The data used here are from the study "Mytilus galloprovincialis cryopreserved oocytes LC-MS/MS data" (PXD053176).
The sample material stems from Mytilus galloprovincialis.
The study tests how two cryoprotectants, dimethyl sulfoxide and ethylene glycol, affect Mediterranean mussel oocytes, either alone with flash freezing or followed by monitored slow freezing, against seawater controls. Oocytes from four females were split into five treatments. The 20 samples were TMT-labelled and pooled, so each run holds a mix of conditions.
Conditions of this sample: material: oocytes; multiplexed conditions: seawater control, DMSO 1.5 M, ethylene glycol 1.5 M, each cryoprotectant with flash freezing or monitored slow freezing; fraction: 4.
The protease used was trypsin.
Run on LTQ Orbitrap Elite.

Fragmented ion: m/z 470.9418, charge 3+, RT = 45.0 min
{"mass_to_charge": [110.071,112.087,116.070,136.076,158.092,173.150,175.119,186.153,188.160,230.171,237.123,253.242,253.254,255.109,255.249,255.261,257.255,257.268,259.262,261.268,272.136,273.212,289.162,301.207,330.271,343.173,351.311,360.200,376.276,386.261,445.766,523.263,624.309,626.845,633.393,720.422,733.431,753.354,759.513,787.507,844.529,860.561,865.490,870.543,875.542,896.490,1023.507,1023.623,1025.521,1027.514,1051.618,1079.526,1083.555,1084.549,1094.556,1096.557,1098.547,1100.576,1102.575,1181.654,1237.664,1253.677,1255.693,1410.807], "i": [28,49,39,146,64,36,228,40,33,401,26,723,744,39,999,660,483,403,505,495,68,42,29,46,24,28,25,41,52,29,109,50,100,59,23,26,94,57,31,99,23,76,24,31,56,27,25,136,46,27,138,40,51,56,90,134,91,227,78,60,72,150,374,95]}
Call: [TMT6plex]-AK[TMT6plex]ETYANR
Confidence: 0.90
Modifications: a TMT 6/10/11-plex tag on the N-terminus and a TMT 6/10/11-plex tag on K2 | Error: +0.2 ppm | Intensity explained: 20% | Cleavages seen: 7 of 7 | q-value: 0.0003 | From protein: Mitochondrial import receptor subunit TOM70 (MGAL_10B059104, A0A8B6EBS0) | Organism: Mytilus galloprovincialis | Precursor neutral mass: 1409.804 Da | Residues the ladder does not order: none
Peak labels: y1 = 175.119, y2 = 289.162, y3 = 360.200, y4 = 523.263, y5 = 624.309, y6 = 753.354, b1 = 301.207, b3 = 787.507, b5 = 1051.618, y1-NH3 = 158.092, y2-NH3 = 272.136, y3-NH3 = 343.173, b4-H2O = 870.543, a1 = 273.212, a3 = 759.513, a5 = 1023.623, p = 1410.807, Imm-R-NH3 = 112.087, Imm-Y = 136.076, cleaved tag = 230.171